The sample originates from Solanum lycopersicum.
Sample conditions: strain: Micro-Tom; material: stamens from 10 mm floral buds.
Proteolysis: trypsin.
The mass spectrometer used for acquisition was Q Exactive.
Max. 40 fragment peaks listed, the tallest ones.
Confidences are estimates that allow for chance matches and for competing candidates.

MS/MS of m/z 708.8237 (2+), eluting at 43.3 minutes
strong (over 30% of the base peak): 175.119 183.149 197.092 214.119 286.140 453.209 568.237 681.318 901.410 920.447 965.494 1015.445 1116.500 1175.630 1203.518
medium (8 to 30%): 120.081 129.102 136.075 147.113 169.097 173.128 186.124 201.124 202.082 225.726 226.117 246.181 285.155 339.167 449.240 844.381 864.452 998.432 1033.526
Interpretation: VNSTNGYIDYDR
Conf.: firm
Other contenders: none close
Elemental formula: C60H89N17O23; Calculated mass: 1415.6317 Da; Error: +0.8 ppm; Intensity explained: 63%; From protein: Serine hydroxymethyltransferase (LOC101256090, A0A3Q7GNF6); Position in protein: 161-172; Observed mass: 1415.633 Da
Assigned peaks: y10 (1203.52), b2 (214.12), y8 (1015.45), y9 (1116.50), y7 (901.41), y1 (175.12), y3 (453.21), y5 (681.32), y4 (568.24), b2-NH3 (197.09), y6 (844.38), y8-NH3 (998.43), imm(Y) (136.08), a2 (186.12), NS internal (202.08)